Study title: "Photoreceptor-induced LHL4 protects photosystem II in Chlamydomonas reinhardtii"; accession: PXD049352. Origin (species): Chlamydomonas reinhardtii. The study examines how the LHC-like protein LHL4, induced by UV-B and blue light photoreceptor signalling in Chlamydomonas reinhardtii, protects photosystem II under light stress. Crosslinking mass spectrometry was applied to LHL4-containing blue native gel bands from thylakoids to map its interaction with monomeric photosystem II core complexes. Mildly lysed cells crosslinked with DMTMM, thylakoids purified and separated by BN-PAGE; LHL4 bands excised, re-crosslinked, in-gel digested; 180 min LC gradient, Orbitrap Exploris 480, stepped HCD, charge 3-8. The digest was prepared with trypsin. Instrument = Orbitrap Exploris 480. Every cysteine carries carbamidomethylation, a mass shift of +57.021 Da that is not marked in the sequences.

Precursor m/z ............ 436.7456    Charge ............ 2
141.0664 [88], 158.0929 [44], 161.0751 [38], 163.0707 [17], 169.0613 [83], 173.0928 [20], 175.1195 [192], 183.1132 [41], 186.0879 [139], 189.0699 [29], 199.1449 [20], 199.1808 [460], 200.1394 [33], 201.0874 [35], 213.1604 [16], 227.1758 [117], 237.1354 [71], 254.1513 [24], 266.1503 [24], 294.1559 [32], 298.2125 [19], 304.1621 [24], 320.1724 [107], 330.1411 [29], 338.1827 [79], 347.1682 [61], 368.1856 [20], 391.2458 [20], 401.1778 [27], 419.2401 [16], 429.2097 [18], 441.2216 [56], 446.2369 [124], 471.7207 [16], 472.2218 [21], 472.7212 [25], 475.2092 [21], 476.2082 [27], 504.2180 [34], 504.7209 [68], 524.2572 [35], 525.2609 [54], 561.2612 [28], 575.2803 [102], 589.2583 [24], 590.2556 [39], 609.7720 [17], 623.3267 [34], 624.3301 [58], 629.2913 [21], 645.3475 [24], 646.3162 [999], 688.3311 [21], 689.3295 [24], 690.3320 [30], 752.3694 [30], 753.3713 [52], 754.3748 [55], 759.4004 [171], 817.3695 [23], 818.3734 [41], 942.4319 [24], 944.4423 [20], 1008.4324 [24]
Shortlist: {"IIAEVGDR": "99%"}
Molecular formula: C37H65N11O13; Mass error: +0.4 ppm; Intensity explained: 56%; Bonds covered: 6 of 7
Ions assigned:
mz,ion
646.3162,y6
199.1808,a2
175.1195,y1
759.4004,y7
446.2369,y4
227.1758,b2
575.2803,y5
347.1682,y3
158.0929,y1-NH3
201.0874,int AE
330.1411,y3-NH3
629.2913,y6-NH3
173.0928,int AE-CO
298.2125,b3
429.2097,y4-NH3